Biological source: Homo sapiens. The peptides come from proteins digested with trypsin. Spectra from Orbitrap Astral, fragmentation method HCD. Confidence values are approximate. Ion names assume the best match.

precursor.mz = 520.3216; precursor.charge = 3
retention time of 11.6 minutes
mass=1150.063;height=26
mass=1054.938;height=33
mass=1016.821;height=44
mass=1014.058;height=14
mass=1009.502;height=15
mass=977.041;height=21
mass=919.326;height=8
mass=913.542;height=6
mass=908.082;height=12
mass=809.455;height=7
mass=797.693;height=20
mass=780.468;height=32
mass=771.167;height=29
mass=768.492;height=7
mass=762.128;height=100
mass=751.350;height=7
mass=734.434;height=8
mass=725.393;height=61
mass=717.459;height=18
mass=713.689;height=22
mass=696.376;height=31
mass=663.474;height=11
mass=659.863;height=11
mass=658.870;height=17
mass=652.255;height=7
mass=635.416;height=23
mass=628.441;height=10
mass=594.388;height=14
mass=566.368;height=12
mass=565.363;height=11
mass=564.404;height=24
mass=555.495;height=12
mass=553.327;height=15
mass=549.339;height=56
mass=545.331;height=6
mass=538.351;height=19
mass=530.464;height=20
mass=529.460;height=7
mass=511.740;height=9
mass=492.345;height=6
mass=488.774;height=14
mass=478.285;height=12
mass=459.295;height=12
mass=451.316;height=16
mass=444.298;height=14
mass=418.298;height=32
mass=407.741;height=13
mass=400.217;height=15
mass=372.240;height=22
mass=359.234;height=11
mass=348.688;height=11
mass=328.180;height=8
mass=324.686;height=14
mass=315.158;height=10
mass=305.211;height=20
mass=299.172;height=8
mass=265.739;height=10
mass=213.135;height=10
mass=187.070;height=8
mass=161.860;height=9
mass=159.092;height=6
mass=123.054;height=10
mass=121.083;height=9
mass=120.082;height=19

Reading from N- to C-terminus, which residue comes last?
K, lysine.

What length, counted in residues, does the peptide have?
8 residues in total.

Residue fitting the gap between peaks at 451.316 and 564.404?
The distance between the peaks is 113.088, which fits the residue mass of leucine or isoleucine (L/I), 113.084.

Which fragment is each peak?
- y1, 451.32
- y2, 564.40
- y3, 663.47
- b1, 418.30
- b2, 549.34
- b3, 696.38
- b4, 809.46

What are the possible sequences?
[TMTpro]-IMM[Oxidation]LSVLK[TMTpro]
Chance of being right: 0.99

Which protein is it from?
UDP-glucose:glycoprotein glucosyltransferase 1 (UGGT1, Q9NYU2), residues 1273 to 1280.

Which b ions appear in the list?
b1, b2, b3 and b4.

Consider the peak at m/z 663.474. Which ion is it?
What appears at m/z 663.474 is y3, namely the last 3 residues (VLK), charge 1+.

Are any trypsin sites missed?
No missed sites.